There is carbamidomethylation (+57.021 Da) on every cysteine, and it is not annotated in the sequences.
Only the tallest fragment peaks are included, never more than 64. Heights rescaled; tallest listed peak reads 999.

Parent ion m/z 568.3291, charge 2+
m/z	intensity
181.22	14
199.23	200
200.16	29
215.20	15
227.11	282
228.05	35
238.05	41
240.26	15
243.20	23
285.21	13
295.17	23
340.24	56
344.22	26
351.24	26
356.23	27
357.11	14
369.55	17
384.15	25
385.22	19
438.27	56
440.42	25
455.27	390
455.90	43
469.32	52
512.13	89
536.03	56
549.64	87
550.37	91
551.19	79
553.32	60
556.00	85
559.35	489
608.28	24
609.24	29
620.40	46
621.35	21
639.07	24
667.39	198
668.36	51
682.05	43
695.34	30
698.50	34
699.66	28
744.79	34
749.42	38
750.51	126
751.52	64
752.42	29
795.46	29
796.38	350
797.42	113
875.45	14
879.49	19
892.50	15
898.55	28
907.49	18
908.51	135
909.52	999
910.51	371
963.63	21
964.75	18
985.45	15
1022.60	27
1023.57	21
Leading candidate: LLLENDSLSK(+4) (almost certain)
PTMs: a SILAC label on K10
Explained intensity: 71%
Source protein: Uveal autoantigen with coiled-coil domains and ankyrin repeats (UACA, Q9BZF9)
Position in protein: 785-794
Organism: Homo sapiens
Precursor neutral mass: 1134.644 Da
Stretches of unproven order: S9-K10
Fragment assignments: 238.05 = y2; 351.24 = y3; 438.27 = y4; 553.32 = y5; 667.39 = y6; 796.38 = y7; 909.52 = y8; 455.27 = y8 2+; 1022.60 = y9; 512.13 = y9 2+; 227.11 = b2; 340.24 = b3; 469.32 = b4; 698.50 = b6; 898.55 = b8; 199.23 = a2; 559.35 = prec-H2O 2+; 668.36 = y6 iso1; 797.42 = y7 iso1; 910.51 = y8 iso1; 1023.57 = y9 iso1

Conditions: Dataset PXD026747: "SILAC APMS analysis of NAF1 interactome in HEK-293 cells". Organism: Homo sapiens. Experimental condition: strain: Flp-In T-REx 293; material: cells; time: 3 h induction. The protease used was trypsin. Acquired on LTQ Orbitrap Elite. Fragment masses are of low resolution, good to about 0.5 m/z.